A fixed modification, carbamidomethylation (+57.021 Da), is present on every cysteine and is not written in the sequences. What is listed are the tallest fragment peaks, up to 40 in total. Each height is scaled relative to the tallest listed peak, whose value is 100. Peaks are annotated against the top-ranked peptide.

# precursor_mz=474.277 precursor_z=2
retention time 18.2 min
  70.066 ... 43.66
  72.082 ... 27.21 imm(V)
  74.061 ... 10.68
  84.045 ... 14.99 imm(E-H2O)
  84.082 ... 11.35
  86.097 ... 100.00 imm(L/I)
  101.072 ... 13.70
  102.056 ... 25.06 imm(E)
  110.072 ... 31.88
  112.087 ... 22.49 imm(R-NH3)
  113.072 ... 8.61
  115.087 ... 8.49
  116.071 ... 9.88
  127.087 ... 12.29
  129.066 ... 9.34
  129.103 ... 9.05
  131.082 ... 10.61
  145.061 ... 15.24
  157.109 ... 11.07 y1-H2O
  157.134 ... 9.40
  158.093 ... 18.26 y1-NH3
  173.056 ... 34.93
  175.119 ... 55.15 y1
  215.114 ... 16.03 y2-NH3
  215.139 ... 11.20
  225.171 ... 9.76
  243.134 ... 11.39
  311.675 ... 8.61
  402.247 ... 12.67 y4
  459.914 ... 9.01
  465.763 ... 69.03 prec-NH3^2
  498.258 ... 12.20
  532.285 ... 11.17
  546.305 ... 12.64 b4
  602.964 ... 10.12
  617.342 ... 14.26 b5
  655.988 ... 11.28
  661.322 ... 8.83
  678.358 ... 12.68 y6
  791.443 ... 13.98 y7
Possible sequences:
1. RLFEAVGR, 99%
Intensity explained: 55%
Cleavages seen: 5 of 7
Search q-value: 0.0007
From protein: Pyrroline-5-carboxylate reductase (proC, A0A0S4KNC4)
Protein's organism: Candidatus Nitrospira
Order taken from the database: F3-E4, V6-G7

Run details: The sample was prepared from Candidatus Nitrospira inopinata. Proteins were proteolysed with trypsin. Instrument and fragmentation method: Q Exactive HF, HCD.